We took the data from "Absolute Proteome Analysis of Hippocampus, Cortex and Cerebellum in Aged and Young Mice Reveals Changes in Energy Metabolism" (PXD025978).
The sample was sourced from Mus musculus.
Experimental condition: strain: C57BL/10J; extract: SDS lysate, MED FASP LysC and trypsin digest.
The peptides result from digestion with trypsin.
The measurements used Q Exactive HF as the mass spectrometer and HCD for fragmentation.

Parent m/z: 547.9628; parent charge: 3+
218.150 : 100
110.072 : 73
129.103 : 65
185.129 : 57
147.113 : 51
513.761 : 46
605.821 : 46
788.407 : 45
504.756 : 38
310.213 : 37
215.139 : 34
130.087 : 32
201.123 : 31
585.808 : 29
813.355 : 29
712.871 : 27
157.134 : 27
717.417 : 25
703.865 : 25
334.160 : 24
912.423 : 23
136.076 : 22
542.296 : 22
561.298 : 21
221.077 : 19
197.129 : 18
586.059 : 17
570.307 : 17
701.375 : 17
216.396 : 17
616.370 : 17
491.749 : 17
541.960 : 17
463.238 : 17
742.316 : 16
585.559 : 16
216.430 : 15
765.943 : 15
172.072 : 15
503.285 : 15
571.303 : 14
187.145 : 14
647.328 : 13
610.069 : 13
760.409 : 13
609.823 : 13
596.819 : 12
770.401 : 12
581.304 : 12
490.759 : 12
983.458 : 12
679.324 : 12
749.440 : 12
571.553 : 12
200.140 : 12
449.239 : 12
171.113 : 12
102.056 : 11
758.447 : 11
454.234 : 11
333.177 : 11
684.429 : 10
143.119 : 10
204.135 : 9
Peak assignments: y2 = 218.15, immonium H = 110.07, y1-H2O = 129.10, LA internal = 185.13, y1 = 147.11, b9(2+) = 513.76, b11(2+) = 605.82, b7 = 788.41, b9-H2O(2+) = 504.76, LT internal = 215.14, y1-NH3 = 130.09, y2-NH3 = 201.12, b13(2+) = 712.87, LA-CO internal = 157.13, y7 = 717.42, b13-H2O(2+) = 703.87, p-NH3(3+) = 542.30, b10-H2O(2+) = 561.30, LT-H2O internal = 197.13, b10(2+) = 570.31, b6 = 701.38, y6 = 616.37, p-H2O(3+) = 541.96, b8(2+) = 463.24, y5 = 503.29, LT-CO internal = 187.15, a7 = 760.41, b11-H2O(2+) = 596.82, b7-H2O = 770.40, y2-H2O = 200.14, AV internal = 171.11, b8-H2O(2+) = 454.23, y3 = 333.18, AV-CO internal = 143.12
Matches:
1) RQMLTASHTLAVDAK [99%]
PTMs: none | Share of listed intensity explained: 67% | Bonds covered: 9 of 14 | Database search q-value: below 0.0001 | Protein match: Protein-tyrosine kinase 2-beta (Ptk2b, Q9QVP9) | Protein positions: 974-988 | Protein's organism: Mus musculus | Residues whose order the peaks leave open: R1-A6